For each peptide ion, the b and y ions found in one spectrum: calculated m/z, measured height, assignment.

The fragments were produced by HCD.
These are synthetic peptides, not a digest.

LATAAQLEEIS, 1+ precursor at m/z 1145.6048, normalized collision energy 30
357.213 [19] b4
428.250 [45] b5
556.309 [100] b6
669.393 [55] b7
798.436 [35] b8
927.478 [53] b9

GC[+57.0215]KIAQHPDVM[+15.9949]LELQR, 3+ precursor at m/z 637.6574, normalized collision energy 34
175.119 [36] y1
218.059 [42] b2
303.178 [11] y2
346.154 [16] b3
398.200 [11] b7 2+
403.215 [3] y6 2+
416.262 [39] y3
446.727 [2] b8 2+
452.750 [5] y7 2+
459.238 [36] b4
504.240 [25] b9 2+
510.263 [2] y8 2+
530.276 [12] b5
545.304 [39] y4
553.774 [6] b10 2+
558.790 [81] y9 2+
627.319 [45] y10 2+
658.388 [52] y5
683.834 [2] b12 2+
691.348 [3] y11 2+
726.867 [48] y12 2+
748.355 [5] b13 2+
783.409 [50] y13 2+
795.393 [48] b7
805.424 [27] y6
847.456 [34] y14 2+
904.492 [33] y7
1019.519 [25] y8
1116.572 [100] y9
1253.631 [9] y10

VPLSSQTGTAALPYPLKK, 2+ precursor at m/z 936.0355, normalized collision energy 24
147.113 [4] y1
197.128 [19] b2
275.208 [12] y2
310.213 [12] b3
397.245 [11] b4
484.277 [6] b5
485.345 [58] y4
612.335 [25] b6
648.408 [5] y5
713.383 [15] b7
737.917 [4] y14 2+
745.461 [77] y6
770.404 [4] b8
781.433 [33] y15 2+
837.975 [20] y16 2+
858.545 [19] y7
871.452 [7] b9
886.501 [100] y17 2+
929.582 [20] y8
942.489 [10] b10
1000.619 [14] y9
1013.526 [20] b11
1101.667 [9] y10
1126.610 [51] b12
1158.688 [40] y11
1223.663 [4] b13
1259.736 [38] y12
1386.726 [28] b14
1387.794 [23] y13
1474.826 [17] y14
1561.858 [20] y15
1596.863 [5] b16
1674.943 [11] y16

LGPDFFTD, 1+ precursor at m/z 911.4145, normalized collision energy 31
235.092 [25] y2
382.161 [15] y3
383.193 [84] b4
530.261 [100] b5
677.329 [56] b6
741.309 [92] y6
798.330 [18] y7

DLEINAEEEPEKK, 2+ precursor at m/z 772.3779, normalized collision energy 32
147.113 [7] y1
229.118 [87] b2
275.208 [17] y2
358.161 [98] b3
404.250 [2] y3
471.245 [10] b4
480.238 [3] y8 2+
501.303 [64] y4
537.259 [7] y9 2+
585.288 [5] b5
593.801 [13] y10 2+
630.346 [14] y5
656.325 [9] b6
658.322 [11] y11 2+
714.864 [4] y12 2+
759.388 [18] y6
785.368 [2] b7
888.431 [31] y7
959.468 [42] y8
1043.453 [1] b9
1073.511 [100] y9
1186.595 [41] y10
1315.638 [18] y11

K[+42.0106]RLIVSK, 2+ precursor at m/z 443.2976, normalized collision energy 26
147.113 [40] y1
234.145 [66] y2
277.195 [3] b4 2+
326.729 [4] b5 2+
327.214 [3] b2
333.213 [12] y3
370.245 [6] b6 2+
440.298 [7] b3
446.297 [1] y4
553.382 [50] b4
559.381 [2] y5
652.450 [100] b5
739.482 [52] b6

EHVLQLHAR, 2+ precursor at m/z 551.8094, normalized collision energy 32
175.119 [21] y1
246.156 [9] y2
267.109 [69] b2
304.164 [3] b5 2+
366.177 [36] b3
383.215 [14] y3
479.261 [2] b4
487.288 [19] y8 2+
496.299 [24] y4
607.320 [8] b5
624.358 [42] y5
720.404 [8] b6
737.442 [100] y6
836.510 [83] y7